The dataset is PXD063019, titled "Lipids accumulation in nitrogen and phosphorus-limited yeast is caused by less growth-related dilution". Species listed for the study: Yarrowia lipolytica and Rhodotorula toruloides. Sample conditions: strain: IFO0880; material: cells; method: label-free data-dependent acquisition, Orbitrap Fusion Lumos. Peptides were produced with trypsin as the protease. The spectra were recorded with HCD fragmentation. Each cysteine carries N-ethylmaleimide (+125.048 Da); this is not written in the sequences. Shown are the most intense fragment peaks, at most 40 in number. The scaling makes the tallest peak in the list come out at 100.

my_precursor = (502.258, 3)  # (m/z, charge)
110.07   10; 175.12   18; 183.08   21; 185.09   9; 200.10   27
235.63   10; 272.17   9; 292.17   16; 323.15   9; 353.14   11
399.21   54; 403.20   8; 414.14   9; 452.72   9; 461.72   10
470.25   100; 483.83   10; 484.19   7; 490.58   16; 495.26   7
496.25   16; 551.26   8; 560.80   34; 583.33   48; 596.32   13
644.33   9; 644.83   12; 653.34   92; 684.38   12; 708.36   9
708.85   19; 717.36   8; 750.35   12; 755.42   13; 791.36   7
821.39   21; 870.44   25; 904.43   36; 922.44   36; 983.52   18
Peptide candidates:
* AQNAHLDATLASHR (99%)
Mods: none | Theoretical neutral mass: 1503.7542 Da | Intensity explained: 88% | Backbone bonds with an ion: 12 of 13 | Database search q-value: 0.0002 | Order taken from the database: S12-H13
Peak identities: 110.07 = Imm-H, 175.12 = y1, 183.08 = b2-NH3, 200.10 = b2, 235.63 = y4++, 292.17 = y5++, 323.15 = internal NAH, 399.21 = y3, 452.72 = b9-H2O++, 461.72 = b9++, 470.25 = y4, 496.25 = prec-H2O+++, 560.80 = y10++, 583.33 = y5, 596.32 = y11++, 644.33 = y12-H2O++, 644.83 = y12-NH3++, 653.34 = y12++, 684.38 = y6, 708.36 = y13-H2O++, 708.85 = y13-NH3++, 717.36 = y13++, 750.35 = b7, 755.42 = y7, 821.39 = b8, 870.44 = y8, 904.43 = b9-H2O, 922.44 = b9, 983.52 = y9